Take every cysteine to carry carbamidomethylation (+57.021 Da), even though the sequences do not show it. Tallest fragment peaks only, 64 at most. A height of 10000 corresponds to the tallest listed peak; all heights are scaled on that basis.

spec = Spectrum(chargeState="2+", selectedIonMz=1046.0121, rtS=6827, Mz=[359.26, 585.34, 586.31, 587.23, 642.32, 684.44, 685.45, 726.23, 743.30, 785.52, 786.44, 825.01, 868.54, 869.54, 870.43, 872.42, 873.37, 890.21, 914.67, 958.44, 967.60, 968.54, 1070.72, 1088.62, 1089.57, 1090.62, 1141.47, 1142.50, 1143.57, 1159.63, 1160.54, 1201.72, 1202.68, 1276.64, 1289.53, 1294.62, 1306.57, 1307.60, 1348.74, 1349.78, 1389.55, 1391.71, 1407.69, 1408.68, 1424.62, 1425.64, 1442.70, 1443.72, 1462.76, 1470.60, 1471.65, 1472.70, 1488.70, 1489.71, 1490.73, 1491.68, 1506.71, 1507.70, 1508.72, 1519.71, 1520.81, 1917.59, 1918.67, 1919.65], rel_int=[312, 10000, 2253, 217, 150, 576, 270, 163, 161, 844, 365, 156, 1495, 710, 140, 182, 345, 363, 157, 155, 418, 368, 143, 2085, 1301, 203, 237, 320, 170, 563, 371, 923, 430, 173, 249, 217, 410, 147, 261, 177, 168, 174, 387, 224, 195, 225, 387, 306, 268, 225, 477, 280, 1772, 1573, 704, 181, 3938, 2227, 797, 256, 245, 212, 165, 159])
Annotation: 359.26 is y3 +ALR, 585.34 is y5 +PE, 684.44 is y6 +V, 785.52 is y7 +T, 1088.62 is y10 +GVM(ox), 1201.72 is y11 +L, 1348.74 is y12 +M(ox), 1462.76 is y13 +N, 1519.71 is y14 +G, 1159.63 is b11, 1306.57 is b12 +M(ox), 1407.69 is b13 +T, 1506.71 is b14 +V, 872.42 is b8-18, 873.37 is b8-17, 1141.47 is b11-18, 1142.50 is b11-17, 1289.53 is b12-17, 1488.70 is b14-18, 586.31 is y5 M+1, 685.45 is y6 M+1, 786.44 is y7 M+1, 1089.57 is y10 M+1, 1143.57 is b11-17 M+1, 1160.54 is b11 M+1, 1202.68 is y11 M+1, 1307.60 is b12 M+1, 1349.78 is y12 M+1, 1408.68 is b13 M+1, 1507.70 is b14 M+1, 1520.81 is y14 M+1
First choice: VIDDEGNM(ox)LGVM(ox)TVPEALR [firm, 99%]
Precursor mass error: +3.5 ppm | Explained intensity: 73% | Bonds covered: 10 of 18 | Source protein: Translation initiation factor IF-3 (infC, A0A1Z3N990) | Neutral mass: 2090.010 Da | Order not fixed by the main ion series: V1-E5, G10-V11, P15-E16, A17-R19

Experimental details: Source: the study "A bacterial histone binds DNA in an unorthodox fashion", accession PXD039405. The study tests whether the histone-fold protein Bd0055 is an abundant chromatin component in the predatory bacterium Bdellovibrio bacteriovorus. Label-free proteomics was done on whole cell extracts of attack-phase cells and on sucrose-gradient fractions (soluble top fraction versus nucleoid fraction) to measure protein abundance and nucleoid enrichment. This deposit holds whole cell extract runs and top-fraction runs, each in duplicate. Sample conditions: organism: Bdellovibrio bacteriovorus; material: cells; extract: sucrose gradient top fraction (soluble cytosolic proteins); method: LTQ Orbitrap Velos, CID, 120 min stepped gradient. The digest was prepared with trypsin. Ions fragmented via CID. Fragment m/z values are accurate only to about 0.5.